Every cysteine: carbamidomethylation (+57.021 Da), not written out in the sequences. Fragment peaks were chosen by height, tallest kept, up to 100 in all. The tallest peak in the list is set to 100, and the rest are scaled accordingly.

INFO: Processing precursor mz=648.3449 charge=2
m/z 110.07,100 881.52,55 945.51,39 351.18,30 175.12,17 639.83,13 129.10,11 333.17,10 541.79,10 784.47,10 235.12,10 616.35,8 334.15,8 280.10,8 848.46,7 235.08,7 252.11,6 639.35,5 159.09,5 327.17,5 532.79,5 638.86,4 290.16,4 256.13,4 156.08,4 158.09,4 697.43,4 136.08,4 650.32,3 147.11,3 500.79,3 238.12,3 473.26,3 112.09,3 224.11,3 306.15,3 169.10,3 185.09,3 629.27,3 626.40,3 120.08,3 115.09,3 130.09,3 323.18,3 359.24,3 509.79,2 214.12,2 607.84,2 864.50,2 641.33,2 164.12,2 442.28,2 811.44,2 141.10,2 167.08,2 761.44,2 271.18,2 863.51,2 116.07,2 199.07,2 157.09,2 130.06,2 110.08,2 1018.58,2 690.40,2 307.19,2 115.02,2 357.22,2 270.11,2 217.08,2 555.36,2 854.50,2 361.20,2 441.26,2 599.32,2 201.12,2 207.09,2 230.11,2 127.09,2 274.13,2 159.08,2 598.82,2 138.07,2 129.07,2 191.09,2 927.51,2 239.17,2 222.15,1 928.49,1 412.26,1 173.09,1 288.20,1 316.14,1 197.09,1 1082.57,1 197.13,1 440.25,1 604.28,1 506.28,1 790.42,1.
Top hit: VNHPSAALM(ox)ALR
Posterior probability: 0.99
Mods: oxidation on M9 | Theoretical neutral mass: 1294.6816 Da | Mass error: -4.9 ppm | Bond coverage: 10 of 11 | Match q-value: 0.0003 | Observed mass: 1294.675 Da | Termini: one end was not made by the enzyme | Order taken from the database: A7-L8
Peaks accounted for: 110.07 = imm. H | 881.52 = y9-CH4SO+ | 945.51 = y9+ | 351.18 = b3+ | 175.12 = y1+ | 639.83 = precursor-NH3++ | 333.17 = b3-H2O+ | 541.79 = y10++ | 784.47 = y8-CH4SO+ | 235.12 = internal HP | 616.35 = precursor-CH4SO++ | 334.15 = b3-NH3+ | 848.46 = y8+ | 252.11 = internal NH | 327.17 = internal PSAA | 532.79 = y10-H2O++ | 256.13 = internal PSA | 158.09 = y1-NH3+ | 697.43 = y7-CH4SO+ | 238.12 = internal PSA-H2O | 473.26 = y9++ | 112.09 = imm. R-NH3 | 224.11 = internal NH-CO | 185.09 = internal PS | 323.18 = a3+ | 359.24 = y3+ | 509.79 = y10-CH4SO++ | 214.12 = b2+ | 442.28 = y4-CH4SO+ | 167.08 = internal PS-H2O | 761.44 = y7+ | 271.18 = y2-NH3+ | 157.09 = internal PS-CO | 1018.58 = y10-CH4SO+ | 690.40 = y6+ | 555.36 = y5-CH4SO+ | 441.26 = y9-CH4SO++ | 599.32 = y11++ M+1 | 230.11 = internal SAA | 159.08 = internal SA | 598.82 = y11++ | 927.51 = y9-H2O+ | 928.49 = y9-NH3+ | 288.20 = y2+ | 197.09 = b2-NH3+ | 1082.57 = y10+ | 440.25 = internal PSAAL | 506.28 = y4+ | 790.42 = b8+

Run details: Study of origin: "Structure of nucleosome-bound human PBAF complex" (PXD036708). The sample was sourced from Homo sapiens. Conditions of this sample: strain: Expi293F; material: purified recombinant PBAF complex bound to acetylated nucleosome; treatment: DSS cross-linking with ADP-BeF3. Digestion was done with trypsin. MS instrument: Q Exactive | fragmentation: HCD.